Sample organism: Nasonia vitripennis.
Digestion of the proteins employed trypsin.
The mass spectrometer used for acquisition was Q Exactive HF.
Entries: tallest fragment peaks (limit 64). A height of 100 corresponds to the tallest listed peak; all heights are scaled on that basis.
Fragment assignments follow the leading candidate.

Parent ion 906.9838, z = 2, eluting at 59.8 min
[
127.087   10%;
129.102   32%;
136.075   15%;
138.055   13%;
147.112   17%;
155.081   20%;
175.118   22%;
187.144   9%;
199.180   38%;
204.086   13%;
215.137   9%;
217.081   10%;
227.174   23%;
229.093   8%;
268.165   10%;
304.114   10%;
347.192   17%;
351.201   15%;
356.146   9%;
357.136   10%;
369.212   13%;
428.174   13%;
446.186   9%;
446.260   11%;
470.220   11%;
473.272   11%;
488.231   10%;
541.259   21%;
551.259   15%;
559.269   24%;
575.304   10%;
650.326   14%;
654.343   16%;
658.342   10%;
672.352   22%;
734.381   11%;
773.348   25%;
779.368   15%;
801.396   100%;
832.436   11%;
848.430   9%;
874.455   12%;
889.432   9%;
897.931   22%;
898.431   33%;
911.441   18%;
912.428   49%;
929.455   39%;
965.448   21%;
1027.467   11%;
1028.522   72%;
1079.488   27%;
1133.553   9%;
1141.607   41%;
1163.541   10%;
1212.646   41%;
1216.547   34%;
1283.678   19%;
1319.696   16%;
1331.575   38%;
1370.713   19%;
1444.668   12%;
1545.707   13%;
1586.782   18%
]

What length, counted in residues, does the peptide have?
The peptide is 17 residues long.

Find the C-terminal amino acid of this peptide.
K, that is, lysine.

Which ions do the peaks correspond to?
mz,ion
147.112,y1 +K
347.192,y3 +AE
446.260,y4 +V
575.304,y5 +E
801.396,y7 +PE
929.455,y8 +Q
1028.522,y9 +V
1141.607,y10 +L
1212.646,y11 +A
1283.678,y12 +A
1370.713,y13 +S
1586.782,y15 +SE
227.174,b2 +LI
672.352,b7
129.102,y1-H2O
911.441,y8-H2O
912.428,y8-NH3
654.343,b7-H2O
199.180,a2
217.081,internal SE
304.114,internal SES
356.146,internal PEE

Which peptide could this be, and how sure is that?
LISESAALVQPEEVAEK
Estimated confidence: 99%
Other contenders: none

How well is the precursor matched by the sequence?
Calculation gives m/z 906.9831, hence an error of +0.8 ppm.